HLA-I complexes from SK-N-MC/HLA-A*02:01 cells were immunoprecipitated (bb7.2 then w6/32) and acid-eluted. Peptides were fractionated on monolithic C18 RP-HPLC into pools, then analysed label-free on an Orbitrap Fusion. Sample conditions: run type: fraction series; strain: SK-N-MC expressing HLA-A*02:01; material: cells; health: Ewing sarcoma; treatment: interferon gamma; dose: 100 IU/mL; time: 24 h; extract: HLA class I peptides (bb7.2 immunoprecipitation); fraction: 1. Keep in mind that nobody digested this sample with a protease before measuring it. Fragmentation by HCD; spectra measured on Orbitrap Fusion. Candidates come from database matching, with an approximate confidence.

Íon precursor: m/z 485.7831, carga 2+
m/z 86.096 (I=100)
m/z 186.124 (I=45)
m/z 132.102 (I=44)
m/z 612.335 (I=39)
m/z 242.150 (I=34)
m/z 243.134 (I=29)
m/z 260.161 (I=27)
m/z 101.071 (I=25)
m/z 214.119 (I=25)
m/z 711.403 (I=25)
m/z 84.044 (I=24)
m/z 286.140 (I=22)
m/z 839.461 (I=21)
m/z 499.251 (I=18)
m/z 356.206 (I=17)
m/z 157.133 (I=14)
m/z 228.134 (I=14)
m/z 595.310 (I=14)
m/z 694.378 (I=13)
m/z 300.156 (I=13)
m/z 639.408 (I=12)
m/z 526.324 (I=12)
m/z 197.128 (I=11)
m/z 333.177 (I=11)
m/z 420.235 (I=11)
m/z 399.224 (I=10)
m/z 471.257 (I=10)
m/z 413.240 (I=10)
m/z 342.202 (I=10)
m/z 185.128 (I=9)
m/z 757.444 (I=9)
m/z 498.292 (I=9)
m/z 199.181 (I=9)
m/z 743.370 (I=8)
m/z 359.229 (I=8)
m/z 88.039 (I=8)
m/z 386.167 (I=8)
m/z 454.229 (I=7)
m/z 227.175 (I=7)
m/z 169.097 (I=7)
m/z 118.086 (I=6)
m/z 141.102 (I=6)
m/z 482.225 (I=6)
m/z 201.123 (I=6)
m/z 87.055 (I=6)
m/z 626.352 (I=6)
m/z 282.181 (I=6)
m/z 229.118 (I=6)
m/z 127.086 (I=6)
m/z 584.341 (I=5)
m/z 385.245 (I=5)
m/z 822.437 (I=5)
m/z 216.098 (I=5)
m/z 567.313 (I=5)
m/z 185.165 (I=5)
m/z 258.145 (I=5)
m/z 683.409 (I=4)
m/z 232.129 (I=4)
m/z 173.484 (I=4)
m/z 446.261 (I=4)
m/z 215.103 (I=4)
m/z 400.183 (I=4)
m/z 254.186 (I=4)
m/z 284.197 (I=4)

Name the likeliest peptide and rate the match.
#1 NVDGLLVQL	99%

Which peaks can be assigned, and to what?
Q-NH3 immonium (84.044) | L/I immonium (86.096) | a1 (87.055) | D immonium (88.039) | Q immonium (101.071) | y1 (132.102) | a2 (186.124) | int. LL-CO (199.181) | b2 (214.119) | int. VD (215.103) | int. LL (227.175) | int. VQ (228.134) | y2-H2O (242.150) | y2-NH3 (243.134) | y2 (260.161) | int. GLL (284.197) | int. DGL (286.140) | y3-NH3 (342.202) | y3 (359.229) | b4 (386.167) | int. DGLL (399.224) | a5 (471.257) | b5-NH3 (482.225) | b5 (499.251) | a6 (584.341) | b6-NH3 (595.310) | b6 (612.335) | a7 (683.409) | b7-NH3 (694.378) | b7 (711.403) | y7 (757.444) | b8-NH3 (822.437) | b8 (839.461)
Probably mixed in: ALDILITNV, charge 2, m/z 486.29; its peaks: y1 (118.086) | b2 (185.128) | y2 (232.129) | b3 (300.156) | y3 (333.177) | b4 (413.240) | y4 (446.261) | b5 (526.324) | b6 (639.408)